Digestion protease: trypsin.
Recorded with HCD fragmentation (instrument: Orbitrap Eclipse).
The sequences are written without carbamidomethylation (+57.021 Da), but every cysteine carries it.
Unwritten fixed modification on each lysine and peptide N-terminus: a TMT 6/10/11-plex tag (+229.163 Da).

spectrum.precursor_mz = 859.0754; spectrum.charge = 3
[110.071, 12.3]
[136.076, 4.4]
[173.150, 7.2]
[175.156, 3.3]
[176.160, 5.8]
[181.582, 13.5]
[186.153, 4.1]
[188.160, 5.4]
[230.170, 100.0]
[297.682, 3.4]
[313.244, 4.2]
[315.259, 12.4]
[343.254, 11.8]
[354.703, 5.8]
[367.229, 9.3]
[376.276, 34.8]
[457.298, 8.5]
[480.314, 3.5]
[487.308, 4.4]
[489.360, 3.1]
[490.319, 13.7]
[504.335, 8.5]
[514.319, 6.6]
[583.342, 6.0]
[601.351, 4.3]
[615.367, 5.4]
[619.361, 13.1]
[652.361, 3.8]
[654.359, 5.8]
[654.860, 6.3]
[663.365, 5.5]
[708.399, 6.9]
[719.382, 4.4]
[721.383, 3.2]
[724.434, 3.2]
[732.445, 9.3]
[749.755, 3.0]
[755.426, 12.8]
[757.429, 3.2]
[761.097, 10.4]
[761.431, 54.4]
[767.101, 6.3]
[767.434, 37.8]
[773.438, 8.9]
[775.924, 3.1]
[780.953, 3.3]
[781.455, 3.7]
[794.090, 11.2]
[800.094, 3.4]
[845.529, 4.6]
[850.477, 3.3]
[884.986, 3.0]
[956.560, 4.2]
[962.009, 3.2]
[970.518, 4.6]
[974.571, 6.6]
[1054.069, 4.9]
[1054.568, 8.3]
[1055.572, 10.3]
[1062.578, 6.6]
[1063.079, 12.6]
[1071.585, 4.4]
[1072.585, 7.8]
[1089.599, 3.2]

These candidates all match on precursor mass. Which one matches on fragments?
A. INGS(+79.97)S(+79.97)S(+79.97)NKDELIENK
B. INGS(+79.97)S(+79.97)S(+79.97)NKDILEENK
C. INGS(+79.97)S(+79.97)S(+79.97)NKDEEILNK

INGS(+79.97)S(+79.97)S(+79.97)NKDELIENK, candidate A. Compare the matched b and y ions: 11 for A, 9 for B and 9 for C.

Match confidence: confident
Matched peaks: [(230.170, "tag ion"), (315.259, "a_1"), (343.254, "b_1"), (376.276, "y_1"), (457.298, "b_2"), (490.319, "y_2"), (514.319, "b_3"), (583.342, "b_4-H3PO4"), (601.351, "y_3-H2O"), (619.361, "y_3"), (732.445, "y_4"), (780.953, "y_9 2+"), (781.455, "y_9 2+ iso1"), (845.529, "y_5"), (956.560, "y_6-H2O"), (974.571, "y_6"), (1071.585, "y_7-H2O"), (1089.599, "y_7")]